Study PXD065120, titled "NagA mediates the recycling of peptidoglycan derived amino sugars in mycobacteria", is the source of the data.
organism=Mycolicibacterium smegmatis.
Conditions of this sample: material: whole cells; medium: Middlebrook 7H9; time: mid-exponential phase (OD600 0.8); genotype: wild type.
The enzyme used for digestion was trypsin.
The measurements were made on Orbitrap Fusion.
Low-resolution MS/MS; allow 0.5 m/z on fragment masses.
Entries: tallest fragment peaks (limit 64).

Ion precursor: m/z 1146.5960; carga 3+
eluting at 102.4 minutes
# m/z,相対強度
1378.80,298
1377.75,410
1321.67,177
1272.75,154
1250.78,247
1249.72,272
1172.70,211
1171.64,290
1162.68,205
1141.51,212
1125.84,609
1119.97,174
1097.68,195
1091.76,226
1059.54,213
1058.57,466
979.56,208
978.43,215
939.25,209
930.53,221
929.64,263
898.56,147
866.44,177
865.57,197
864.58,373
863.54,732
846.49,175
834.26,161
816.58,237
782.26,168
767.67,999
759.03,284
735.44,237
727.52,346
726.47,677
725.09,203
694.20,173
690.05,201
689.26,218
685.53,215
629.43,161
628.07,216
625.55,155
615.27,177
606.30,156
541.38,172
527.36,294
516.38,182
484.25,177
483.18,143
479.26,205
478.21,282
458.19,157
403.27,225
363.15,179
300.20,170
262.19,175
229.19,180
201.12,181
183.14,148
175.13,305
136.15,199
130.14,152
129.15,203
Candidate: VEAARPYAAEITNM(+15.99)LTELAGASALDHPLLVER (prob. 0.99)
Mods: oxidation on M14; Molecular formula: C150H245N41O49S; Monoisotopic mass: 3436.7661 Da; Intensity explained: 55%; Bonds covered: 20 of 31; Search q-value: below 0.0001; Protein match: ATP synthase gamma chain (atpG, A0R201); Protein positions: 40-71; Organism: Mycolicibacterium smegmatis; Precursor neutral mass: 3436.766 Da; Order not fixed by the main ion series: V1-E2, A4-R5, P6-A9, N13-M14, L15-L18, G20-A21, V30-E31
Assignments: {"imm. Y": 136.15, "y1": 175.13, "a2": 201.12, "b2": 229.19, "b3": 300.20, "y3": 403.27, "y4": 516.38, "b5": 527.36, "b6-H2O": 606.30, "y11^2": 625.55, "y5": 629.43, "y14^2": 725.09, "y6": 726.47, "y6 isotope": 727.52, "b14^2": 767.67, "y7": 863.54, "y7 isotope": 864.58, "b9": 929.64, "y8": 978.43, "b10": 1058.57, "y9": 1091.76, "y10": 1162.68, "b11": 1171.64, "b11 isotope": 1172.70, "y11": 1249.72, "y11 isotope": 1250.78, "b12": 1272.75, "y13": 1377.75, "y13 isotope": 1378.80}